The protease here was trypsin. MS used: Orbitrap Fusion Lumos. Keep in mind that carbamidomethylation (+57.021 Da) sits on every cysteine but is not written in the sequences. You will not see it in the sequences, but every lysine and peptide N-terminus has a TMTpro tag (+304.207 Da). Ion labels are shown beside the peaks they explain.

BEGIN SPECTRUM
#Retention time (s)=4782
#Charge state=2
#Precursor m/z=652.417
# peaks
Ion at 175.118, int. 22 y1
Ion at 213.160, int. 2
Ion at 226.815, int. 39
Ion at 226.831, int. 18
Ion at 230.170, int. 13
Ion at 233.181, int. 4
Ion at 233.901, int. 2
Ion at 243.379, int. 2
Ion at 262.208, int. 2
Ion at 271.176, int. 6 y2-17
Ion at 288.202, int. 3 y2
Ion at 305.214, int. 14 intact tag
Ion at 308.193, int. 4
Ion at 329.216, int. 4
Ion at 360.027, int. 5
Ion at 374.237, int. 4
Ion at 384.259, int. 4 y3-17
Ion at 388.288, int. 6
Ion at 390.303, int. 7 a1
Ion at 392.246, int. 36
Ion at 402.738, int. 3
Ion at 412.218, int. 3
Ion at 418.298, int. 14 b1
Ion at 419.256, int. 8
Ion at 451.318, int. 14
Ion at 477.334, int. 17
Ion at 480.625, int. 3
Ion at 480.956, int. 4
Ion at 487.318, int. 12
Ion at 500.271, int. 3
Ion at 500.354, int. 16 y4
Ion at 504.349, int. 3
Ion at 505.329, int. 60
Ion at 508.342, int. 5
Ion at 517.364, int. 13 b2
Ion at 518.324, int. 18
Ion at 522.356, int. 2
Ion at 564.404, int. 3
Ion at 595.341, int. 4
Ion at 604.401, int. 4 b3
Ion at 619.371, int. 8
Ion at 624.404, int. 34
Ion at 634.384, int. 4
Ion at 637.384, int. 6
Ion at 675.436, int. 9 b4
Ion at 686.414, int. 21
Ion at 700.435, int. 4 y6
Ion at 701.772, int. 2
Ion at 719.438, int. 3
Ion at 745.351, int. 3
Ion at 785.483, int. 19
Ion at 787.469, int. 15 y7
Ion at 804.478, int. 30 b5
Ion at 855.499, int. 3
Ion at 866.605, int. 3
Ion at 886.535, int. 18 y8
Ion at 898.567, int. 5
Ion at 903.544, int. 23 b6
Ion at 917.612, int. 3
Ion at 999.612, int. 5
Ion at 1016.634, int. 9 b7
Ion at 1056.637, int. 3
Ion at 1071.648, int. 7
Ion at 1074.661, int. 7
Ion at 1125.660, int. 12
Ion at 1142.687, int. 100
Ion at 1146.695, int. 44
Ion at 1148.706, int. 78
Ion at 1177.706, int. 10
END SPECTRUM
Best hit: LVSAEVLLR
Estimated confidence: very high
Alternatives: none in contention
Modified residues: only the fixed ones; Elemental formula: C53[13C]7H107N13[15N]2O16; Calculated monoisotopic mass: 1302.8196 Da; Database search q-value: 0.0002